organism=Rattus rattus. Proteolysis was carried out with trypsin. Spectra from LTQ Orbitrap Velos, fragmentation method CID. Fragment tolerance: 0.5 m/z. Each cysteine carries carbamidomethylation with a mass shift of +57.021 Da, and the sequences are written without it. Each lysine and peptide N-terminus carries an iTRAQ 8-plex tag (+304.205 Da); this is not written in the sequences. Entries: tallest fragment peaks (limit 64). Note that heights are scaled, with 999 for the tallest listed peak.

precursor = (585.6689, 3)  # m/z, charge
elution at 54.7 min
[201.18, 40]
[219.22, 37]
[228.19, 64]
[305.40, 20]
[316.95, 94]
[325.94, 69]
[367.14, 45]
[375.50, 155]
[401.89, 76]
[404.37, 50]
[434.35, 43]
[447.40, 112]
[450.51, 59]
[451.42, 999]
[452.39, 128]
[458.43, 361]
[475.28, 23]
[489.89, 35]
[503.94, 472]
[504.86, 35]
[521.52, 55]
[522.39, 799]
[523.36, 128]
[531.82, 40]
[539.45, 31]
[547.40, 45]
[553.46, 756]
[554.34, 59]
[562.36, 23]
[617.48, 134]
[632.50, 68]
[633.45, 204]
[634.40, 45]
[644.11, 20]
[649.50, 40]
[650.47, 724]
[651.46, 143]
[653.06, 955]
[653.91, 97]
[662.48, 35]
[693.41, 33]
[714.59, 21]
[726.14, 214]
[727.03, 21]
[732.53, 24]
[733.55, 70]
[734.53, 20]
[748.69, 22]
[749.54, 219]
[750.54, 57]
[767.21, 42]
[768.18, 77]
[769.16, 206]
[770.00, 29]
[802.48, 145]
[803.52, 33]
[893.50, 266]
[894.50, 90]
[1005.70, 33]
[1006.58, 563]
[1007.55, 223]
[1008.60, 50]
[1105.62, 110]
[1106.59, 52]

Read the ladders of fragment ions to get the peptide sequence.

The precursor ion at m/z 585.6689 carries charge 3+, so its neutral mass is 1753.985 Da.

The y-ion series, read from the C-terminus, with a start of 19.018 (water plus a proton):
y1 451.42: +432.40 = K(+304.21)
y2 522.39: +70.97 = A
y3 650.47: +128.08 = Q
y4 749.54: +99.07 = V
From: last y ion; to: whole peptide (MH+); difference: 1005.45 = a gap, not read here

b ladder as read from the N-terminus, with a proton (1.007) as the base:
b ion 662.48: +661.47 = a gap, not read here
b ion 733.55: +71.07 = A
b ion 893.50: +159.95 = C(+57.02)
b ion 1006.58: +113.08 = L/I
b ion 1105.62: +99.04 = V
Mass difference, last b ion to MH+ minus H2O: 631.36 = a gap, not read here

These singly charged ions give only part of the sequence: (661.47 Da)ACLVQAK. L stands for leucine or isoleucine, which have the same mass.

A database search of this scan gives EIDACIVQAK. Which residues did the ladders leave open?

The gap of 661.47 is (itraq8)-EID, calculated 661.359.
Calculated mass 1753.986 Da; observed 1753.985 Da.

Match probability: 99%
Ions assigned:
451.42	y1
522.39	y2
650.47	y3
325.94	y3^2
749.54	y4
375.50	y4^2
662.48	b3
733.55	b4
893.50	b5
447.40	b5^2
1006.58	b6
503.94	b6^2
1105.62	b7
553.46	b7^2
617.48	b8^2
653.06	b9^2
632.50	y3-18
633.45	y3-17
732.53	y4-17
452.39	y1+i
523.36	y2+i
651.46	y3+i
734.53	b4+i
750.54	y4+i
894.50	b5+i
1007.55	b6+i
1106.59	b7+i